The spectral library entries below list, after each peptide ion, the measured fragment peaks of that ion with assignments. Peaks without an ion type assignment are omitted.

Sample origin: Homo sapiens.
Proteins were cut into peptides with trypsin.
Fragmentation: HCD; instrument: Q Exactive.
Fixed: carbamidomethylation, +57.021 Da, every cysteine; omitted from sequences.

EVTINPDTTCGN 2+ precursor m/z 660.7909
102.05 : 122 (a1)
133.04 : 472 (immonium C(cam))
133.06 : 846 (y1)
173.06 : 999 (y2-NH3)
190.08 : 543 (y2)
201.12 : 871 (a2)
211.11 : 305 (b2-H2O)
229.12 : 400 (b2)
296.12 : 253 (int. PDT-H2O)
312.15 : 843 (b3-H2O)
314.13 : 298 (int. PDT)
329.18 : 331 (int. TIN)
330.16 : 486 (b3)
332.10 : 145 (y3-H2O)
333.09 : 226 (y3-NH3)
350.11 : 579 (y3)
425.24 : 269 (b4-H2O)
428.18 : 128 (int. NPDT)
451.16 : 140 (y4)
557.29 : 126 (b5)
746.27 : 107 (y7-H2O)
747.26 : 181 (y7-NH3)
764.29 : 491 (y7)
Chance of being right: 0.99